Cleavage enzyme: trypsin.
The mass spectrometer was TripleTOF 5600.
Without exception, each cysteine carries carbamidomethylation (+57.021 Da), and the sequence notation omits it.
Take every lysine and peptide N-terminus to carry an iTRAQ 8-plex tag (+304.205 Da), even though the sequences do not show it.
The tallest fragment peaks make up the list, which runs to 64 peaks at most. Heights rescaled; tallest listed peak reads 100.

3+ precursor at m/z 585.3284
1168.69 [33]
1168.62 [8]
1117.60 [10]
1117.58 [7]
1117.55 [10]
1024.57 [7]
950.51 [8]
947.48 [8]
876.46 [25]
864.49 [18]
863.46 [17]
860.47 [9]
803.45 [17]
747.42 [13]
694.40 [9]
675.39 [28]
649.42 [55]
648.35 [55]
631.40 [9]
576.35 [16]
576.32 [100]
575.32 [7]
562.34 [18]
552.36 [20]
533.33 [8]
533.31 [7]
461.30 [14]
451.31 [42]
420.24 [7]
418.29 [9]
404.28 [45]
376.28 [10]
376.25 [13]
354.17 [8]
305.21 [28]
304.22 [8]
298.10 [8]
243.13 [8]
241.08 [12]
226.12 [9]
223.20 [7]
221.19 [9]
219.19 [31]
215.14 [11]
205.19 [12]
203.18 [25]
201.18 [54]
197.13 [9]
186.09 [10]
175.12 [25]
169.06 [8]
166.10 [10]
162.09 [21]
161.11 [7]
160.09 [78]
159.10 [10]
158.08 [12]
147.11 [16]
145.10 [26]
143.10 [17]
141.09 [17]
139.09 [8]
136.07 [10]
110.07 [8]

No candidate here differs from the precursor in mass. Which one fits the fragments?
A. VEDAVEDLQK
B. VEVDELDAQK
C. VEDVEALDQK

Result: C, VEDVEALDQK. Matched b and y fragment ions: 5 for A, 5 for B and 8 for C.

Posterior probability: 99%
Interpreted peaks:
ion	m/z
y1	451.31
y3	694.40
b1	404.28
b2	533.33
b3	648.35
b4	747.42
b5	876.46
b6	947.48
y2-NH3	562.34
a1	376.28
intact tag	305.21